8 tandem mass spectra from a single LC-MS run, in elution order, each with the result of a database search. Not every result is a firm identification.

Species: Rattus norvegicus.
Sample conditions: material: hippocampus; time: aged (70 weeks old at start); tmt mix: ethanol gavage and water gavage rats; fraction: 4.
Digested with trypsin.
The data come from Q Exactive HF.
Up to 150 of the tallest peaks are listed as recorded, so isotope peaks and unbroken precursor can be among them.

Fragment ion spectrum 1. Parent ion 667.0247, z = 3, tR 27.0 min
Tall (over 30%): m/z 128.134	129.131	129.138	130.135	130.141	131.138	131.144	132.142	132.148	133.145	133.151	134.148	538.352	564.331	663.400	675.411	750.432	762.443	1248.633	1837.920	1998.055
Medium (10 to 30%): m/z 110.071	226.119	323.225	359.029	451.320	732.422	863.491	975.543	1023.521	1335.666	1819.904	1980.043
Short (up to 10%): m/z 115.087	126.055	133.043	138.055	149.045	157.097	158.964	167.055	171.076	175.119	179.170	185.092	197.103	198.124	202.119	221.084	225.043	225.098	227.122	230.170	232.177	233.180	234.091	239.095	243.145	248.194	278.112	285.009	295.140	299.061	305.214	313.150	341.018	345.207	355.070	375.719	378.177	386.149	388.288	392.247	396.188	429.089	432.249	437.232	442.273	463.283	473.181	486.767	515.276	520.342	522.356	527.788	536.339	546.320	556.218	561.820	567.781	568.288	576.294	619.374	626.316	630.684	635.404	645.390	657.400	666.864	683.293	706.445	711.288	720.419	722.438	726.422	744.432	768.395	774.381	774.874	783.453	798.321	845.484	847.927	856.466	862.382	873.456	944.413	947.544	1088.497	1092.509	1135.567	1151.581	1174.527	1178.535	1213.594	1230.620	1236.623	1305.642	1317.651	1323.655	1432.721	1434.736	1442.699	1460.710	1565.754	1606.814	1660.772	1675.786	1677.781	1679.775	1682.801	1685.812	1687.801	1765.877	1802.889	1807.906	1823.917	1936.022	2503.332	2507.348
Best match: [+304.2071]-SATVSPQC[+57.0215]TSHSK[+304.2071] isolated at M+1, confident, 99%
Protein match: Sorbin and SH3 domain containing 1 (Sorbs1, A0ABK0LDC1) | Residues: 1267-1279 | Taxon: Rattus norvegicus | Stretches of unproven order: none
Assignments:
  110.071 imm H
  128.134 reporter ion
  129.131 reporter ion
  129.138 reporter ion
  130.135 reporter ion
  130.141 reporter ion
  131.138 reporter ion
  131.144 reporter ion
  132.142 reporter ion
  132.148 reporter ion
  133.043 imm C(cam)
  133.145 reporter ion
  133.151 reporter ion
  134.148 reporter ion
  157.097 internal SP-CO
  185.092 internal SP
  197.103 internal SH-CO
  198.124 internal PQ-CO
  225.098 internal SH
  226.119 internal PQ
  227.122 internal PQ M+1
  295.140 internal SPQ-H2O
  305.214 intact tag
  313.150 internal SPQ
  386.149 internal PQC[+57.0215]
  392.247 b1
  432.249 y5++
  451.320 y1
  463.283 b2
  473.181 internal SPQC[+57.0215]
  520.342 y2-H2O
  536.339 a3
  538.352 y2
  546.320 b3-H2O
  564.331 b3
  567.781 y7-NH3++
  568.288 y7-NH3++ M+1
  576.294 y7++
  635.404 a4
  645.390 b4-H2O
  657.400 y3-H2O
  663.400 b4
  675.411 y3
  711.288 internal PQC[+57.0215]TSH
  722.438 a5
  732.422 b5-H2O
  744.432 y4-H2O
  750.432 b5
  762.443 y4
  768.395 y11++
  774.381 b12++
  845.484 y5-H2O
  863.491 y5
  947.544 a7
  975.543 b7
  1023.521 y6
  1135.567 b8
  1151.581 y7
  1230.620 y8-H2O
  1236.623 b9
  1248.633 y8
  1305.642 b10-H2O
  1317.651 y9-H2O
  1323.655 b10
  1335.666 y9
  1432.721 a11
  1434.736 y10
  1442.699 b11-H2O
  1460.710 b11
  1606.814 y12
  1998.055 prec

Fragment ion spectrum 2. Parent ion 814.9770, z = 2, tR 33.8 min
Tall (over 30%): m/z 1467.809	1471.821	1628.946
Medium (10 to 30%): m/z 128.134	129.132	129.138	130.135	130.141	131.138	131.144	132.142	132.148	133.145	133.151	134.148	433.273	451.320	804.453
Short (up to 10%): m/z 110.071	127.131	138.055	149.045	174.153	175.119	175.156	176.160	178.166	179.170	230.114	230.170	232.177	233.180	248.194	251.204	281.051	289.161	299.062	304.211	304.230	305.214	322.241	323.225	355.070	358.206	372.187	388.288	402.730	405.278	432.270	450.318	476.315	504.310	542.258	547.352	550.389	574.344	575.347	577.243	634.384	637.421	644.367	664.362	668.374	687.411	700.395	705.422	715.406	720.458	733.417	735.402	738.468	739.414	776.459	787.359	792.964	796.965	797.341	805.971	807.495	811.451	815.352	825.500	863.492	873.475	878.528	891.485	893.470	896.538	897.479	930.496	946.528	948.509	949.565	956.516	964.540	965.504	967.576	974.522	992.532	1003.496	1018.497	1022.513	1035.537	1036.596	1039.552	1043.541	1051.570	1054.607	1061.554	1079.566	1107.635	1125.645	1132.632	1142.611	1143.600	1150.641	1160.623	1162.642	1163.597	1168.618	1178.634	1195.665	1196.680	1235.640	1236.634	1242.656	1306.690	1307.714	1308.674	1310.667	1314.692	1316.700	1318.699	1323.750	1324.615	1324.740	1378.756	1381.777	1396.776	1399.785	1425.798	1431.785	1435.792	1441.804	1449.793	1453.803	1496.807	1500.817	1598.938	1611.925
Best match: [+304.2071]-QAASAASTSVK[+304.2071], confident, 99%
Protein match: NADH dehydrogenase [ubiquinone] 1 alpha subcomplex subunit 6 (Ndufa6, D4A3V2) | Residues: 10-20 | Taxon: Rattus norvegicus | Stretches of unproven order: none
Assignments:
  127.131 reporter ion
  128.134 reporter ion
  129.132 reporter ion
  129.138 reporter ion
  130.135 reporter ion
  130.141 reporter ion
  131.138 reporter ion
  131.144 reporter ion
  132.142 reporter ion
  132.148 reporter ion
  133.145 reporter ion
  133.151 reporter ion
  134.148 reporter ion
  230.114 internal AAS
  305.214 intact tag
  405.278 a1
  433.273 b1
  451.320 y1
  476.315 a2
  504.310 b2
  547.352 a3
  550.389 y2
  575.347 b3
  637.421 y3
  644.367 b4-H2O
  705.422 a5
  715.406 b5-H2O
  720.458 y4-H2O
  733.417 b5
  738.468 y4
  776.459 a6
  804.453 b6
  805.971 prec-H2O++
  807.495 y5-H2O
  825.500 y5
  863.492 a7
  873.475 b7-H2O
  878.528 y6-H2O
  891.485 b7
  896.538 y6
  949.565 y7-H2O
  964.540 a8
  967.576 y7
  974.522 b8-H2O
  992.532 b8
  1036.596 y8-H2O
  1051.570 a9
  1054.607 y8
  1061.554 b9-H2O
  1079.566 b9
  1107.635 y9-H2O
  1125.645 y9
  1150.641 a10
  1160.623 b10-H2O
  1178.634 b10
  1196.680 y10
  1628.946 prec

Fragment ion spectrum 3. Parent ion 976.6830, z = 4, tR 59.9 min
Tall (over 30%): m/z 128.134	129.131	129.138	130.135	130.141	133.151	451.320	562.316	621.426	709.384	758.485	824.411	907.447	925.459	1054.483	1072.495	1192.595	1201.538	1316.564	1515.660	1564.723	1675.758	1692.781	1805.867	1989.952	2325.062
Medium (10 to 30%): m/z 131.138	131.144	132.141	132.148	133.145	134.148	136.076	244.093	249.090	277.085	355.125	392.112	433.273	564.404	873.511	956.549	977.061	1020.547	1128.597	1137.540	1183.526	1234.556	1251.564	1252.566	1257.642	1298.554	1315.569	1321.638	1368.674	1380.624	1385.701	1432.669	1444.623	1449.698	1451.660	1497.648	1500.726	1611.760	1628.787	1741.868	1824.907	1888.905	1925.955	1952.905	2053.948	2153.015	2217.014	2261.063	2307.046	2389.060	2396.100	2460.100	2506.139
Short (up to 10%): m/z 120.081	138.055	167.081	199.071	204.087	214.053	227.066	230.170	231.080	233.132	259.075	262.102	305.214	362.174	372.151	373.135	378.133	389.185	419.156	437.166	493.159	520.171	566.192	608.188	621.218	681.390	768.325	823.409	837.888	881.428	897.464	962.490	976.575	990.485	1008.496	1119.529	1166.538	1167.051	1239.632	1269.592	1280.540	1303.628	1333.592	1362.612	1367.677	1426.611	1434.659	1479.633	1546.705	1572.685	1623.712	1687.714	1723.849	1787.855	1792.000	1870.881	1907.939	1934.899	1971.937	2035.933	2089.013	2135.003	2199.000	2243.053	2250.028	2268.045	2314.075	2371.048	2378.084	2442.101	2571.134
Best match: [+304.2071]-QEFDTM[+15.9949]EDQAGDYTMLQDQEGDM[+31.9898]DHGLK[+304.2071], tentative, 55%; [+304.2071]-QEFDTM[+15.9949]EDQAGDYTM[+31.9898]LQDQEGDMDHGLK[+304.2071], doubtful, 20%; [+304.2071]-QEFDTMEDQAGDYTM[+31.9898]LQDQEGDM[+15.9949]DHGLK[+304.2071], doubtful, 10%
Localization is not certain.
Assignments for the leading candidate:
  120.081 imm F
  128.134 reporter ion
  129.131 reporter ion
  129.138 reporter ion
  130.135 reporter ion
  130.141 reporter ion
  131.138 reporter ion
  131.144 reporter ion
  132.141 reporter ion
  132.148 reporter ion
  133.145 reporter ion
  133.151 reporter ion
  134.148 reporter ion
  136.076 imm Y
  231.080 internal TM[+15.9949]-H2O
  244.093 internal DQ
  249.090 internal TM[+15.9949]
  259.075 internal M[+15.9949]E-H2O
  277.085 internal M[+15.9949]E
  305.214 intact tag
  355.125 internal EDQ-H2O
  372.151 internal QDQ
  373.135 internal EDQ
  378.133 internal TM[+15.9949]E
  392.112 internal M[+15.9949]ED
  433.273 b1
  437.166 internal GDYT
  451.320 y1
  493.159 internal DTM[+15.9949]E
  520.171 internal M[+15.9949]EDQ
  562.316 b2
  564.404 y2
  621.426 y3
  681.390 a3
  709.384 b3
  758.485 y4
  824.411 b4
  873.511 y5
  897.464 a5
  907.447 b5-H2O
  925.459 b5
  1008.496 b6-CH4SO
  1054.483 b6-H2O
  1072.495 b6
  1137.540 b7-CH4SO
  1183.526 b7-H2O
  1201.538 b7
  1252.566 b8-CH4SO
  1298.554 b8-H2O
  1316.564 b8
  1380.624 b9-CH4SO
  1426.611 b9-H2O
  1444.623 b9
  1451.660 b10-CH4SO
  1497.648 b10-H2O
  1515.660 b10
  1572.685 b11
  1623.712 b12-CH4SO
  1687.714 b12
  1934.899 y14-H2O
  1952.905 y14
  2035.933 y15-H2O
  2053.948 y15
  2199.000 y16-H2O
  2217.014 y16
  2371.048 y18-H2O
  2389.060 y18
  2442.101 y19-H2O
  2460.100 y19
  2571.134 y20-NH3

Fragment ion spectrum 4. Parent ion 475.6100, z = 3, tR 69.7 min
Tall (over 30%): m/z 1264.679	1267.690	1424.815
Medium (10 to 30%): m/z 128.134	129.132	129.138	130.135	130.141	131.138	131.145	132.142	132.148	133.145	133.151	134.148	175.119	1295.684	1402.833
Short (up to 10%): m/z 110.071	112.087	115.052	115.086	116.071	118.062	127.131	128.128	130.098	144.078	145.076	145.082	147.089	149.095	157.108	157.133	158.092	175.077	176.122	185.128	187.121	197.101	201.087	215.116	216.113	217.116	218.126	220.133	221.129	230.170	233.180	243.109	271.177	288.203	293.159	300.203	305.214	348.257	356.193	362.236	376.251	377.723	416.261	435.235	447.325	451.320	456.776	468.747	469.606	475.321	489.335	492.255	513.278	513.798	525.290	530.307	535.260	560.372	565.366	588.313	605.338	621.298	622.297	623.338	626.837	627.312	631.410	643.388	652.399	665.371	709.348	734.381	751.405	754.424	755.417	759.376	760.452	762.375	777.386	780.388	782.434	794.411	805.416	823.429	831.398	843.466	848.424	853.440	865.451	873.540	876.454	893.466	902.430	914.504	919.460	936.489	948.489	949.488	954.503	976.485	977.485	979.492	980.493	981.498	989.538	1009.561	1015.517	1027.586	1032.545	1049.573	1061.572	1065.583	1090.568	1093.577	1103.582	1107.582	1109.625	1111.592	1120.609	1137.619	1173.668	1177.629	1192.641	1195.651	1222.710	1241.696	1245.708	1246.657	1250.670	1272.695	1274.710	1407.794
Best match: [+304.2071]-ALAAELNQLR, carrying a sodium ion in place of a proton (+21.982 Da) at an undetermined site, fairly confident, 90%
Protein match: Glial fibrillary acidic protein (Gfap, P47819) | Residues: 94-103 | Taxon: Rattus norvegicus
Assignments:
  112.087 imm R-NH3
  127.131 reporter ion
  128.128 reporter ion
  128.134 reporter ion
  129.132 reporter ion
  129.138 reporter ion
  130.135 reporter ion
  130.141 reporter ion
  131.138 reporter ion
  131.145 reporter ion
  132.142 reporter ion
  132.148 reporter ion
  133.145 reporter ion
  133.151 reporter ion
  134.148 reporter ion
  157.108 y1-H2O
  158.092 y1-NH3
  175.119 y1
  176.122 y1 M+1
  271.177 y2-NH3
  288.203 y2
  305.214 intact tag
  348.257 a1
  376.251 b1
  416.261 y3
  468.747 y8++
  469.606 prec-H2O+++
  489.335 b2
  513.278 y4-NH3
  525.290 y9++
  530.307 y4
  560.372 b3
  631.410 b4
  643.388 y5
  777.386 y6-NH3
  782.434 b5
  794.411 y6
  848.424 y7-NH3
  865.451 y7
  919.460 y8-NH3
  936.489 y8
  1009.561 b7
  1032.545 y9-NH3
  1049.573 y9
  1109.625 a8
  1137.619 b8
  1424.815 prec

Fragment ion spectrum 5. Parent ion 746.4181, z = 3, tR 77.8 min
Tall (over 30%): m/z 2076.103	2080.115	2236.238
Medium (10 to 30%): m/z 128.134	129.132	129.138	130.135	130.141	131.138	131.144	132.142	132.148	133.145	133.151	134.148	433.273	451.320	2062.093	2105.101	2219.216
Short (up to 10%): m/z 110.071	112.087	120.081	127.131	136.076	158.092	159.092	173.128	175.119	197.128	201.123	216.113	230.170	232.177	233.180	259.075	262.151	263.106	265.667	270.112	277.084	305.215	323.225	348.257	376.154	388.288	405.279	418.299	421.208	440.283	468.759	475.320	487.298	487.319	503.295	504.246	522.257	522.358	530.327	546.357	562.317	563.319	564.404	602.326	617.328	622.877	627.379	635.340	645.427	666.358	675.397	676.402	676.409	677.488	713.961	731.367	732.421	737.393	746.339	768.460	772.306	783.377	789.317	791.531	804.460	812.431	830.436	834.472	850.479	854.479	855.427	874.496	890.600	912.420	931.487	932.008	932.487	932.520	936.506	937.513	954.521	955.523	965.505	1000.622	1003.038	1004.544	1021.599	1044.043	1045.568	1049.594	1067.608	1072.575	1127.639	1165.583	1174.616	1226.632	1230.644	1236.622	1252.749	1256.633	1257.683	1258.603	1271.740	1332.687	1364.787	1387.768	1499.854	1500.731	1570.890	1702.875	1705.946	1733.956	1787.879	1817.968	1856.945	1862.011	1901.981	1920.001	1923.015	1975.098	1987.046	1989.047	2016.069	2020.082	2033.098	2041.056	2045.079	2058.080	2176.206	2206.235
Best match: [+304.2071]-K[+304.2071]LEAAEDIAYQLSR with a sodium ion in place of a proton (+21.982 Da); the site is not settled, tentative, 40%
Assignments:
  112.087 imm R-NH3
  127.131 reporter ion
  128.134 reporter ion
  129.132 reporter ion
  129.138 reporter ion
  130.135 reporter ion
  130.141 reporter ion
  131.138 reporter ion
  131.144 reporter ion
  132.142 reporter ion
  132.148 reporter ion
  133.145 reporter ion
  133.151 reporter ion
  134.148 reporter ion
  136.076 imm Y
  158.092 y1-NH3
  175.119 y1
  262.151 y2
  305.215 intact tag
  503.295 y4
  666.358 y5
  737.393 y6
  850.479 y7
  932.008 b11++
  965.505 y8
  1165.583 y10
  1236.622 y11
  1387.768 b7
  1500.731 y13

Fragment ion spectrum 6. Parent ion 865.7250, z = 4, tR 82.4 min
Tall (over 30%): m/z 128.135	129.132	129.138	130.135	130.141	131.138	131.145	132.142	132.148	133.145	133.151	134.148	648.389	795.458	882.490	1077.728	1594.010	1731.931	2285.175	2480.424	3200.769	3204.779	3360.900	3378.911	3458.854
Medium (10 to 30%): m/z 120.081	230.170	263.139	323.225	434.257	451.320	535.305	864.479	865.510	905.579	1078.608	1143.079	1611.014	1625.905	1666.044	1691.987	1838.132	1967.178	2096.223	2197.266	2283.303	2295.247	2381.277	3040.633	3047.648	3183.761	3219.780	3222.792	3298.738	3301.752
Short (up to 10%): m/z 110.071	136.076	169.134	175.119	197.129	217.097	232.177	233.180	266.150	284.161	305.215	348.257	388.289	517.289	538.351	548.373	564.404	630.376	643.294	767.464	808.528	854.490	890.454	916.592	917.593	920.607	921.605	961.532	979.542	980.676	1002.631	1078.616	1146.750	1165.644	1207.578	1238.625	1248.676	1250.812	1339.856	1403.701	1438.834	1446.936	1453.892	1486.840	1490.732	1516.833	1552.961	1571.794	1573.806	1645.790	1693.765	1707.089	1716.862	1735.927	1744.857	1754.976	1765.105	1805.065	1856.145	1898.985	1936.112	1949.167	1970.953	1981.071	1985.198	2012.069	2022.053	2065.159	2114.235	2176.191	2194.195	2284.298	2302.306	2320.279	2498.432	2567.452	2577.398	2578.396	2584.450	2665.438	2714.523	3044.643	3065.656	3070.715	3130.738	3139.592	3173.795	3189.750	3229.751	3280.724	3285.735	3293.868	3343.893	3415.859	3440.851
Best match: [+304.2071]-ETLFSPVSTEEMLPRPPS[+79.9663]PPK[+304.2071]K[+304.2071], confident, 98%
Protein match: Solute carrier family 15 member 2 (Slc15a2, Q63424) | Residues: 11-32 | Taxon: Rattus norvegicus | Stretches of unproven order: P14-R15, P16-S18, P20-K21
Assignments:
  120.081 imm F
  128.135 reporter ion
  129.132 reporter ion
  129.138 reporter ion
  130.135 reporter ion
  130.141 reporter ion
  131.138 reporter ion
  131.145 reporter ion
  132.142 reporter ion
  132.148 reporter ion
  133.145 reporter ion
  133.151 reporter ion
  134.148 reporter ion
  169.134 internal PV-CO
  197.129 internal PV
  266.150 internal SPV-H2O
  284.161 internal SPV
  305.215 intact tag
  434.257 b1
  451.320 y1
  517.289 b2-H2O
  535.305 b2
  630.376 b3-H2O
  643.294 internal PVSTEE
  648.389 b3
  767.464 a4
  795.458 b4
  854.490 a5
  882.490 b5
  961.532 b6-H2O
  979.542 b6
  980.676 y3
  1077.728 y4
  1078.608 b7
  1146.750 y5-H3PO4
  1165.644 b8
  1248.676 b9-H2O
  1438.834 y7
  1594.010 y9-H3PO4
  1691.987 y9
  1707.089 y10-H3PO4
  1805.065 y10
  1838.132 y11-H3PO4
  1936.112 y11
  1967.178 y12-H3PO4
  2022.053 b15
  2065.159 y12
  2096.223 y13-H3PO4
  2176.191 y13-H2O
  2194.195 y13
  2197.266 y14-H3PO4
  2285.175 b18-H3PO4
  2295.247 y14
  2480.424 y17-H3PO4
  2567.452 y18-H3PO4
  2665.438 y18
  2714.523 y19-H3PO4

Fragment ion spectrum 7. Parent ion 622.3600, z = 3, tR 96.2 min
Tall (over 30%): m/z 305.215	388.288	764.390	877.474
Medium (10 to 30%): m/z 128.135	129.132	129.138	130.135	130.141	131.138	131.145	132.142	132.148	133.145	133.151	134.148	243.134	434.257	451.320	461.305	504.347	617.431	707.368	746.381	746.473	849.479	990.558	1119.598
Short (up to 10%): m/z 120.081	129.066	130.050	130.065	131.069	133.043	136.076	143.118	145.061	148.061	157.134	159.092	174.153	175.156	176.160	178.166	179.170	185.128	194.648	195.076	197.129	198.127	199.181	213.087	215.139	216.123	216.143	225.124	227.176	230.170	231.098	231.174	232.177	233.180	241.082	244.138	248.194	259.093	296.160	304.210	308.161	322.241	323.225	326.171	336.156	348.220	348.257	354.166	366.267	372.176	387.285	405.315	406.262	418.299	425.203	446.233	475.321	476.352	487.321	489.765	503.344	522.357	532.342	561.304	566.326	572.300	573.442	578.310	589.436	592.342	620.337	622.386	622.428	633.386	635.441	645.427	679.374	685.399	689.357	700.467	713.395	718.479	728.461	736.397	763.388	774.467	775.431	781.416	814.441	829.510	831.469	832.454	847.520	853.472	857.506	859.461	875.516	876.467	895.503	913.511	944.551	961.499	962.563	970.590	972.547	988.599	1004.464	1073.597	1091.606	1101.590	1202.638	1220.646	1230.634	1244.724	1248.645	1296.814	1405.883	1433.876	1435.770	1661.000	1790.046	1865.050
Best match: [+304.2071]-EWSGLLEE[-18.0106]LAK[+304.2071], tentative, 55%
Assignments:
  128.135 reporter ion
  129.132 reporter ion
  129.138 reporter ion
  130.135 reporter ion
  130.141 reporter ion
  131.138 reporter ion
  131.145 reporter ion
  132.142 reporter ion
  132.148 reporter ion
  133.145 reporter ion
  133.151 reporter ion
  134.148 reporter ion
  145.061 internal SG
  157.134 internal LA-CO
  159.092 imm W
  185.128 internal LA
  197.129 internal E[-18.0106]L-CO
  199.181 internal LL-CO
  213.087 internal EE[-18.0106]-CO
  215.139 internal LE-CO
  216.143 internal LE-CO M+1
  225.124 internal E[-18.0106]L
  227.176 internal LL
  241.082 internal EE[-18.0106]
  243.134 internal LE
  244.138 internal LE M+1
  296.160 internal E[-18.0106]LA
  305.215 intact tag
  336.156 internal LEE[-18.0106]-H2O
  354.166 internal LEE[-18.0106]
  406.262 a1
  425.203 internal EE[-18.0106]LA
  434.257 b1
  451.320 y1
  504.347 y2-H2O
  522.357 y2
  592.342 a2
  617.431 y3-H2O
  620.337 b2
  635.441 y3
  679.374 a3
  689.357 b3-H2O
  707.368 b3
  728.461 y4-H2O
  736.397 a4
  746.381 b4-H2O
  746.473 y4
  764.390 b4
  849.479 a5
  857.506 y5-H2O
  859.461 b5-H2O
  875.516 y5
  877.474 b5
  962.563 a6
  970.590 y6-H2O
  972.547 b6-H2O
  988.599 y6
  990.558 b6
  1091.606 a7
  1101.590 b7-H2O
  1119.598 b7
  1202.638 a8
  1230.634 b8

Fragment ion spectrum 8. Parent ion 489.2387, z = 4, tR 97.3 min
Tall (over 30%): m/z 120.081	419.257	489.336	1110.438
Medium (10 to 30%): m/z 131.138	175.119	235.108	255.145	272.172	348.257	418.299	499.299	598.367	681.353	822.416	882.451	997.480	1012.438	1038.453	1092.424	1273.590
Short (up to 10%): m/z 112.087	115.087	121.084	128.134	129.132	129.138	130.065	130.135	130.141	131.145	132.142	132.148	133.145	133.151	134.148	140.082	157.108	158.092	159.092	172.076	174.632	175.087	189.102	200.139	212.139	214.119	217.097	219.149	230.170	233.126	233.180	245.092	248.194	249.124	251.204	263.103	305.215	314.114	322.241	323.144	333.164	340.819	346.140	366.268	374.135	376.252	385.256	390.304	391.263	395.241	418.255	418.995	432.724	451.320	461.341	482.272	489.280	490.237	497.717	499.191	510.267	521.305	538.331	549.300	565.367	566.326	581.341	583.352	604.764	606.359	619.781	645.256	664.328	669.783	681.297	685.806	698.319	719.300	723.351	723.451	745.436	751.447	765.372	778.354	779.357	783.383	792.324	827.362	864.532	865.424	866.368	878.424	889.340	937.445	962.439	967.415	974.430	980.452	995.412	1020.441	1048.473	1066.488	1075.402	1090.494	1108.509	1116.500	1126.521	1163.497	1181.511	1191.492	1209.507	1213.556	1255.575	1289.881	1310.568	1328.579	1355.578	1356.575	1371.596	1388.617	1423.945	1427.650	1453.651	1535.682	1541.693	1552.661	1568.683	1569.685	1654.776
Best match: [+304.2071]-NFDFEDVFVNIPR + a calcium ion in place of two protons (+37.947 Da) (site open), fairly confident, 90%
Protein match: NADH dehydrogenase [ubiquinone] 1 alpha subcomplex subunit 9, mitochondrial (Ndufa9, Q5BK63) | Residues: 138-150 | Taxon: Rattus norvegicus
Assignments:
  112.087 imm R-NH3
  120.081 imm F
  121.084 imm F M+1
  128.134 reporter ion
  129.132 reporter ion
  129.138 reporter ion
  130.135 reporter ion
  130.141 reporter ion
  131.138 reporter ion
  131.145 reporter ion
  132.142 reporter ion
  132.148 reporter ion
  133.145 reporter ion
  133.151 reporter ion
  134.148 reporter ion
  157.108 y1-H2O
  158.092 y1-NH3
  175.119 y1
  214.119 internal VN
  235.108 internal FD-CO
  255.145 y2-NH3
  263.103 internal FD
  272.172 y2
  305.215 intact tag
  385.256 y3
  391.263 a1
  419.257 b1
  482.272 y4-NH3
  499.299 y4
  538.331 a2
  549.300 b2-NH3
  566.326 b2
  581.341 y5-NH3
  598.367 y5
  664.328 b3-NH3
  681.353 b3
  685.806 y11-H2O++
  745.436 y6
  980.452 y8-NH3
  997.480 y8
  1092.424 b6-H2O
  1108.509 y9-H2O
  1110.438 b6
  1126.521 y9
  1181.511 a7
  1191.492 b7-H2O
  1209.507 b7
  1255.575 y10-H2O
  1273.590 y10
  1328.579 a8
  1356.575 b8
  1371.596 y11-NH3
  1388.617 y11
  1535.682 y12
  1552.661 b10-NH3